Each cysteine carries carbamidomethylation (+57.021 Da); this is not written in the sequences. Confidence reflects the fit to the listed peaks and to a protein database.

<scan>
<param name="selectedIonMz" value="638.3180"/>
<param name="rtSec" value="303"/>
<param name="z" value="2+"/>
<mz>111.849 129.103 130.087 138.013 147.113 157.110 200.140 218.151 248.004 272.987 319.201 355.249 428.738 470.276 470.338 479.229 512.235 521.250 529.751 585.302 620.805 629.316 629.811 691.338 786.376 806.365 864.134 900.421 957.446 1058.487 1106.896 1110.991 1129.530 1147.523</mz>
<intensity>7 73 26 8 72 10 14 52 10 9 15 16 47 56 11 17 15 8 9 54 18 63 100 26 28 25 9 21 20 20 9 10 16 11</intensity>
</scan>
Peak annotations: 147.113 [y1 +K], 218.151 [y2 +A], 319.201 [y3 +T], 691.338 [y7], 806.365 [y8 +D], 355.249 [b3 +RVV], 470.276 [b4 +D], 585.302 [b5 +D], 786.376 [b7 +SN], 900.421 [b8 +N], 957.446 [b9 +G], 479.229 [b9²⁺], 1058.487 [b10 +T], 529.751 [b10²⁺], 1129.530 [b11 +A], 129.103 [y1-H2O], 130.087 [y1-NH3], 200.140 [y2-H2O], 629.316 [precursor-H2O²⁺], 629.811 [precursor-NH3²⁺]
Putative peptide: RVVDDSNNGTAK
How sure: very high, 99%
Chemical formula: C50H86N18O21
Precursor error: -0.0 ppm
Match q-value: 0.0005

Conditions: The sample is from Marchantia polymorpha. Digestion enzyme: trypsin. Acquisition details: instrument Q Exactive, fragmentation HCD.